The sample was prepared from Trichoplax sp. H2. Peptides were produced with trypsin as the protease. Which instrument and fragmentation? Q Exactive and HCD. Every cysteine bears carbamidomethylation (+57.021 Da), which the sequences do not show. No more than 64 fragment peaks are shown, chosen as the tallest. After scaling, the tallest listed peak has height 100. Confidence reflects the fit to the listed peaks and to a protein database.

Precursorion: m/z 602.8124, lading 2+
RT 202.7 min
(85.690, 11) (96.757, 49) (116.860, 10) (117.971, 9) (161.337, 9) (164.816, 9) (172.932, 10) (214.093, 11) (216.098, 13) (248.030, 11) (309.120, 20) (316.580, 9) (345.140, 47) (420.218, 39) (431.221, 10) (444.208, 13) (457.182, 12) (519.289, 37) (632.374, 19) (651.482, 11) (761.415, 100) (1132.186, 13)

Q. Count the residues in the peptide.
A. The peptide has 11 residues.

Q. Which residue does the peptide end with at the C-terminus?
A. That is arginine (R).

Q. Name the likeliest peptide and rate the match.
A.
1. [Acetyl]-STNVELVSSAR, probability 99%

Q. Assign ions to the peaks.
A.
internal TN 216.098
b3 345.140
y4 420.218
b4 444.208
y5 519.289
y6 632.374
y7 761.415

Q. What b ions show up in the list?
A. b3 and b4.

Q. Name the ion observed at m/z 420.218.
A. The peak at m/z 420.218 is the ion y4, which here means the last 4 residues (SSAR), charge 1+.

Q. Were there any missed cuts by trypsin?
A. Zero missed sites.